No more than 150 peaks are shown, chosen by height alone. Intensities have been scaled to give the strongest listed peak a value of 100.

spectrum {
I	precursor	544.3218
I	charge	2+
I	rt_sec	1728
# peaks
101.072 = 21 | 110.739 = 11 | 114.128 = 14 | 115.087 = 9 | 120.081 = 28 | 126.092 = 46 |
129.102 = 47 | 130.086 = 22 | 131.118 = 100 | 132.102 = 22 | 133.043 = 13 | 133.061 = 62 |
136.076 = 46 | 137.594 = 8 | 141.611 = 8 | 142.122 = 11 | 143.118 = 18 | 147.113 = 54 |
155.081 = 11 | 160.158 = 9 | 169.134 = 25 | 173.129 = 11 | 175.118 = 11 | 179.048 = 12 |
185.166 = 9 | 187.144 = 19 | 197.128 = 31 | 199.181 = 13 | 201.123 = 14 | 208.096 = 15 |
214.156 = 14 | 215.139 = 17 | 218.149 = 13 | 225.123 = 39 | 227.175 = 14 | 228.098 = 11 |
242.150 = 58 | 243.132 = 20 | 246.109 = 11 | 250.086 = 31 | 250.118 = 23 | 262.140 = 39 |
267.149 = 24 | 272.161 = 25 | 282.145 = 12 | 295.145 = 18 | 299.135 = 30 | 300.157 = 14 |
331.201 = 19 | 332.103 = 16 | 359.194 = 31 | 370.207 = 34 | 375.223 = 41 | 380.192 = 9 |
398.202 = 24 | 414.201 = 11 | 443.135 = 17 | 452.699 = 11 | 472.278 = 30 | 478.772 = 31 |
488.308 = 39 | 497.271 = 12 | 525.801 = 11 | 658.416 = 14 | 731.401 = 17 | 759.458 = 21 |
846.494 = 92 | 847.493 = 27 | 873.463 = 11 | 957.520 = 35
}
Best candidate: IQSTGIILDK (prob. 99%)
Mods: none
Formula: C48H86N12O16
Mass error: +0.5 ppm
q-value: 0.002
Precursor neutral mass: 1086.629 Da
Annotated peaks:
y1+ 147.113
y2+ 262.140
y3+ 375.223
y4+ 488.308
y6+ 658.416
y7+ 759.458
y8+ 846.494
b2+ 242.150
y1-H2O+ 129.102
y1-NH3+ 130.086
y9-NH3+ 957.520
y9-H2O++ 478.772
b2-NH3+ 225.123
a2+ 214.156
internal-STG-H2O 228.098
internal-STG 246.109
internal-TGI 272.161
internal-STGI 359.194
imm. Q 101.072
y8+ isotope 847.493

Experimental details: Cleaved with trypsin. Mass spectrometer Q Exactive HF, fragmentation HCD.